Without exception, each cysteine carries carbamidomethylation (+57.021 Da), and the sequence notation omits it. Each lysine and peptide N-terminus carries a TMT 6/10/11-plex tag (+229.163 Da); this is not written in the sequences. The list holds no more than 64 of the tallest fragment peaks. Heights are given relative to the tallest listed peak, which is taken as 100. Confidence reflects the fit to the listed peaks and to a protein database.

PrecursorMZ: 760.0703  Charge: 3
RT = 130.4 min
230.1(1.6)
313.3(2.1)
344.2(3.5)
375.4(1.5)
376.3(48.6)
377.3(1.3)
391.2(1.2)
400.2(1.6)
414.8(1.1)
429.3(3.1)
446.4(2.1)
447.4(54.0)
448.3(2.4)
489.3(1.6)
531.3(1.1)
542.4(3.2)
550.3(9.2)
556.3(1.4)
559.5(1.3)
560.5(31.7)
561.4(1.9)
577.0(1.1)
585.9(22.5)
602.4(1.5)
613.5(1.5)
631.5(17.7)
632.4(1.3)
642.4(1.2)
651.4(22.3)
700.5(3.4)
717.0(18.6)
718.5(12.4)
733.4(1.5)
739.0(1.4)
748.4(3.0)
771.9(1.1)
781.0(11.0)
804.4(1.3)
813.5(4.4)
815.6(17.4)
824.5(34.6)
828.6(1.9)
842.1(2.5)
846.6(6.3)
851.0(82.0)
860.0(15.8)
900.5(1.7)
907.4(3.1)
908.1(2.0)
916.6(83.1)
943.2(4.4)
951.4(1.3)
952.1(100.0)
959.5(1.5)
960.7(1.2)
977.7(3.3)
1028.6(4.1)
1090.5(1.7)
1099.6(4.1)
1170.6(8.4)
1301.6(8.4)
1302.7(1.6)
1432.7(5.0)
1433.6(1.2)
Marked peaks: y(1) at 376.3; y(2) at 447.4; y(3) at 560.5; y(4) at 631.5; y(5) at 718.5; y(6) at 846.6; y(7) at 977.7; b(1) at 344.2; b(6) at 813.5; b(8) at 1028.6; b(9) at 1099.6; b(9)++ at 550.3; b(10) at 1170.6; b(10)++ at 585.9; b(11) at 1301.6; b(11)++ at 651.4; b(12) at 1432.7; b(12)++ at 717.0; b(14)++ at 824.5; b(15)++ at 860.0; b(16)++ at 916.6; b(17)++ at 952.1; y(2)-H2O at 429.3; y(3)-H2O at 542.4; b(14)-H2O++ at 815.6; b(15)-H2O++ at 851.0; b(16)-H2O++ at 907.4; b(17)-H2O++ at 943.2; b(13)++ or y(13)-H2O++ at 781.0; y(1) isotope at 377.3; y(2) isotope at 448.3; y(3) isotope at 561.4; y(4) isotope at 632.4; b(11) isotope at 1302.7; b(12) isotope at 1433.6
Peptide call: NPDGSLSQAAMMQSALAK (high, 99%)
PTMs: only the fixed ones | Matched intensity: 93% | Cleavages seen: 12 of 17 | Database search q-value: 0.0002 | Source protein: ATP-dependent RNA helicase DHX8 (DHX8, Q14562) | Position in protein: 467-484 | Species: Homo sapiens

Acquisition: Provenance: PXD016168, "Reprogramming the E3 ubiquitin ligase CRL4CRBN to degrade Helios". The material is from Homo sapiens. The sample: run type: fraction series; strain: Jurkat; material: cells; health: T-cell acute lymphoblastic leukemia cell line; time: 4 hours; tmt channels: vehicle (DMSO) x3, ALV1 1 µM, ALV2 1 µM; fraction: 9. The digestion used trypsin. The peptide ions were fragmented by CID; the mass spectrometer was Orbitrap Fusion Lumos. Fragment m/z values are accurate only to about 0.5.